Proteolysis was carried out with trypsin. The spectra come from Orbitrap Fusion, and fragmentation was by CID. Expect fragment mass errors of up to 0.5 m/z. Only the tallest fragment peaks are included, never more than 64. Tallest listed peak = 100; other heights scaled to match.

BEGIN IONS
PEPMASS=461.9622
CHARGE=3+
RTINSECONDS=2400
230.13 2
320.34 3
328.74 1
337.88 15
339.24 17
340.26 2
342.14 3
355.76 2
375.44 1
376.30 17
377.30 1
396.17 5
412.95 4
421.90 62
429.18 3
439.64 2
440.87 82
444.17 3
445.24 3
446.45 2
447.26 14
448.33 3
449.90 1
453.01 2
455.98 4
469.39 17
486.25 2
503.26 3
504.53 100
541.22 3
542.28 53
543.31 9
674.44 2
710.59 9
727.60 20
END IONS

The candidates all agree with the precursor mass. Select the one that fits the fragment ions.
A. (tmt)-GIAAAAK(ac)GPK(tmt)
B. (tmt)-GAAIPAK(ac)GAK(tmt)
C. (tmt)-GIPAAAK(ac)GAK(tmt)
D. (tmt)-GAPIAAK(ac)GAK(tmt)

Best fit: B
Ion types: b and y; matched: 5 for A, 11 for B, 9 for C and 8 for D.

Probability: 99%
Assignments: y1 376.30 | y2 447.26 | y3 504.53 | y4 674.44 | y4++ 337.88 | y6++ 421.90 | b3 429.18 | b4 542.28 | b5++ 320.34 | b6 710.59 | b6++ 355.76 | b7++ 440.87 | b8++ 469.39 | y3-H2O 486.25 | y1 iso1 377.30 | y2 iso1 448.33 | b4 iso1 543.31